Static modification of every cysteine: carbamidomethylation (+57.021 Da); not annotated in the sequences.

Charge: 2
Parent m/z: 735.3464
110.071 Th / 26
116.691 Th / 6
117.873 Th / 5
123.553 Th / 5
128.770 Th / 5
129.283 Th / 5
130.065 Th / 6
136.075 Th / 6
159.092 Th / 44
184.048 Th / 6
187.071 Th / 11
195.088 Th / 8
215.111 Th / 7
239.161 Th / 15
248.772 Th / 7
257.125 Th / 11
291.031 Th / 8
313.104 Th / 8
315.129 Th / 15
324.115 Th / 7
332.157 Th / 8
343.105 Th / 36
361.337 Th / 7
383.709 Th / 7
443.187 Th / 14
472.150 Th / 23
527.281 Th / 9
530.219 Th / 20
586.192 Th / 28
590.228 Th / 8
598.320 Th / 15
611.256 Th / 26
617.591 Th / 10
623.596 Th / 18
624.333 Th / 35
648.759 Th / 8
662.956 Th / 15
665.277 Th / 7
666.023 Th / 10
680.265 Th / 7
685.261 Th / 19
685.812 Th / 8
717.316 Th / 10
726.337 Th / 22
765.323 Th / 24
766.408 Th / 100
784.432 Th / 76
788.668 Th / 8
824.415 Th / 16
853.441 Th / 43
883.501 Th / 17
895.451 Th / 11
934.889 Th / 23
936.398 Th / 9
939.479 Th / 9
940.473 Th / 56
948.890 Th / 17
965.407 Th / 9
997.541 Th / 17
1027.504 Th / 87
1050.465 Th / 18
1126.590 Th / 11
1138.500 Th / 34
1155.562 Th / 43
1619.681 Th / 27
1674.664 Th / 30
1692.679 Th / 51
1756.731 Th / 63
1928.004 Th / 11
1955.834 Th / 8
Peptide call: DAQQSSSPAADNLR[Label:13C(6)15N(4)] (prob. 0.99)
PTMs: a heavy SILAC label on R14
Matched intensity: 32%
Protein match: Ubiquitin conjugation factor E4 A (UBE4A, Q14139)
Protein's organism: Homo sapiens
Peak assignments: 187.071 -> b2, 315.129 -> b3, 383.709 -> y7++, 443.187 -> b4, 527.281 -> y4, 530.219 -> b5, 598.320 -> y5, 726.337 -> parent-H2O++, 766.408 -> y7, 853.441 -> y8, 940.473 -> y9, 1027.504 -> y10, 1155.562 -> y11

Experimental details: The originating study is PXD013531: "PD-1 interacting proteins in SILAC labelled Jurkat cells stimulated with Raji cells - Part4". Taxon: Homo sapiens. Sample conditions: strain: Jurkat T cells with heavy-labelled Raji B cells; material: PD-1-OST affinity-purified complexes from cell lysate; extract: Strep-Tactin affinity purification. enzyme=trypsin. Run on Orbitrap Fusion Lumos. Fragments with a clear isotope pattern were recalculated as singly charged ions.